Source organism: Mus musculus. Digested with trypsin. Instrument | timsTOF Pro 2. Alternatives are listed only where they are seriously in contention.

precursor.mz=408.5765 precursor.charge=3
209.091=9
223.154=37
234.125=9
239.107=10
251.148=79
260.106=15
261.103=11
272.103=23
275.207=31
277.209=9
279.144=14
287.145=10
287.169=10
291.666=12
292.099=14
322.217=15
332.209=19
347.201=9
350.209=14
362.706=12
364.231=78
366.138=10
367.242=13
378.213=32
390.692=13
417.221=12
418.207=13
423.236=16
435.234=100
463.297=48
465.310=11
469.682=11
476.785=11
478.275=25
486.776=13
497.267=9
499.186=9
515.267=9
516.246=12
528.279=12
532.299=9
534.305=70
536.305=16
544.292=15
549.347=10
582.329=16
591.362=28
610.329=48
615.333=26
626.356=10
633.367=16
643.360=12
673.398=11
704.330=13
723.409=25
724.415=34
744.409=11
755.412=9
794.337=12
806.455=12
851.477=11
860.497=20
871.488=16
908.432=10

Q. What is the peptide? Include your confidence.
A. LHIVQVVC[Carbamidomethyl]KK - firm

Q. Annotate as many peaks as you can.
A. 275.207 y2 +KK | 435.234 y3 +C[Carbamidomethyl] | 534.305 y4 +V | 633.367 y5 +V | 860.497 y7 +VQ | 251.148 b2 +LH | 364.231 b3 +I | 463.297 b4 +V | 591.362 b5 +Q | 417.221 y3-H2O | 418.207 y3-NH3 | 744.409 y6-NH3 | 673.398 b6-NH3 | 223.154 a2 | 260.106 internal VC[Carbamidomethyl] | 478.275 internal HIVQ